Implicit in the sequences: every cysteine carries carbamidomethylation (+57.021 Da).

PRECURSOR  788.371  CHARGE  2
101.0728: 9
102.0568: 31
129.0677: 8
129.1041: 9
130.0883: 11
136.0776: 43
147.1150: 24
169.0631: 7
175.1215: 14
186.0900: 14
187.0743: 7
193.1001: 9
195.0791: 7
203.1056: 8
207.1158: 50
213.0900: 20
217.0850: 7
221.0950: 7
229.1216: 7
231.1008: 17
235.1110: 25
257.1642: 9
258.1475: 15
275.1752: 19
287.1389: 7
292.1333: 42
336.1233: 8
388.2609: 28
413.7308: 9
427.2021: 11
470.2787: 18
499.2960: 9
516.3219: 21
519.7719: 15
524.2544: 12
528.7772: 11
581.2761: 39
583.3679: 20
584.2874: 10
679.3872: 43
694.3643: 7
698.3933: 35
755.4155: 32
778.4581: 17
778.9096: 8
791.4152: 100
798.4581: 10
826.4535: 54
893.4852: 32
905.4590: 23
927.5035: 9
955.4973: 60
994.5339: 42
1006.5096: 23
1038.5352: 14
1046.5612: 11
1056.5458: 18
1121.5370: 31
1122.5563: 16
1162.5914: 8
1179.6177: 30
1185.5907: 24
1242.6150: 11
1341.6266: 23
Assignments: E immonium 102.0568, Y immonium 136.0776, y1+ 175.1215, a2+ 207.1158, b2+ 235.1110, y2-NH3+ 287.1389, b3+ 292.1333, int GYD 336.1233, y4+ 524.2544, y5+ 581.2761, y6+ 694.3643, y7+ 791.4152, y8+ 905.4590, y9+ 1006.5096, y10+ 1121.5370, y12+ 1341.6266
Match: AYGYDTNPIGGYER
Probability correct: 99%
PTMs: none
Elemental formula: C70H98N18O24
Matched intensity: 36%
Cleavages seen: 10 of 13
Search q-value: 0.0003
Protein: Nitroreductase family protein (ydgI, A0A1D2KAH3)
Residues: 152-165
Protein's organism: Brochothrix thermosphacta
Neutral mass: 1574.727 Da
Probable co-eluting peptide: RIAEIDGAETEGQTDVYQLQK [z=3] - y1+ 147.1150, y2+ 275.1752, y3+ 388.2609, b4+ 470.2787, y4+ 516.3219, b5+ 583.3679, y5+ 679.3872, b6+ 698.3933, b7+ 755.4155, y6+ 778.4581, b8+ 826.4535, y7+ 893.4852, b9+ 955.4973, y8+ 994.5339, b10+ 1056.5458, y10+ 1179.6177, b11+ 1185.5907, b12+ 1242.6150

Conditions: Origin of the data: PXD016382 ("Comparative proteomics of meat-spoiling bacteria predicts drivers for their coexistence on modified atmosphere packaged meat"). Recorded for this sample: material: bacterial cells; medium: meat simulation medium; time: exponential growth phase. For digestion, trypsin was used. Spectra were recorded on Q Exactive HF-X using HCD fragmentation.